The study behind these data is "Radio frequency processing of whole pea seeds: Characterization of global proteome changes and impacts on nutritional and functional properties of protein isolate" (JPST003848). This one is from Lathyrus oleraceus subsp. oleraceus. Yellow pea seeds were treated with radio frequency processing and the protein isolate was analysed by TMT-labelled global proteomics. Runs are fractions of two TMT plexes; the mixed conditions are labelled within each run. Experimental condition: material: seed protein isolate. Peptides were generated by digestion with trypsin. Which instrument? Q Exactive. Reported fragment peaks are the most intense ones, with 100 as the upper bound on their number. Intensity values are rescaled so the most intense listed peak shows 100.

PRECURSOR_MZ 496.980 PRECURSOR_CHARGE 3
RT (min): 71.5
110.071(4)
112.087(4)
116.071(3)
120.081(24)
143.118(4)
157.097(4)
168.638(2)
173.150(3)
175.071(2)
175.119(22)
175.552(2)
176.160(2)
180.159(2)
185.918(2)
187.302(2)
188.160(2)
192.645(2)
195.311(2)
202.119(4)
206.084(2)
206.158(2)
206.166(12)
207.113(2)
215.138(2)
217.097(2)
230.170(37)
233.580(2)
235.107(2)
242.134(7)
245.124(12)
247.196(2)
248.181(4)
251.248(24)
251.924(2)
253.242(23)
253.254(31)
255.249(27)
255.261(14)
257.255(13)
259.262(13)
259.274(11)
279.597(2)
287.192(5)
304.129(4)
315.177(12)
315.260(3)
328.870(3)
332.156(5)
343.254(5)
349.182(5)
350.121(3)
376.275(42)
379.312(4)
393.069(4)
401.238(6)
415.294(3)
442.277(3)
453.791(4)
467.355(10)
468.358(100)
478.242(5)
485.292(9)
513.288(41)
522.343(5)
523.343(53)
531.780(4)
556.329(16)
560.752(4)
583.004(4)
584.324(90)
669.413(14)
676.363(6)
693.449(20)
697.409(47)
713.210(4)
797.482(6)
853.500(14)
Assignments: 376.275 = y1 +K[TMT6plex], 523.343 = y2 +F, 693.449 = y4 +GI, 287.192 = b1 +[TMT6plex]-G, 513.288 = b3 +PE, 584.324 = b4 +A, 697.409 = b5 +L, 853.500 = b7 +VG, 485.292 = a3, 556.329 = a4, 669.413 = a5, 120.081 = imm F, 230.170 = intact tag
Ranked matches:
1) [TMT6plex]-GPEALVGIFK[TMT6plex] [99%]
Mods: a TMT 6/10/11-plex tag on the N-terminus and a TMT 6/10/11-plex tag on K10 | Elemental formula: C65[13C]8H119N13[15N]2O17 | Calculated monoisotopic mass: 1487.9117 Da | Measured neutral mass: 1487.918 Da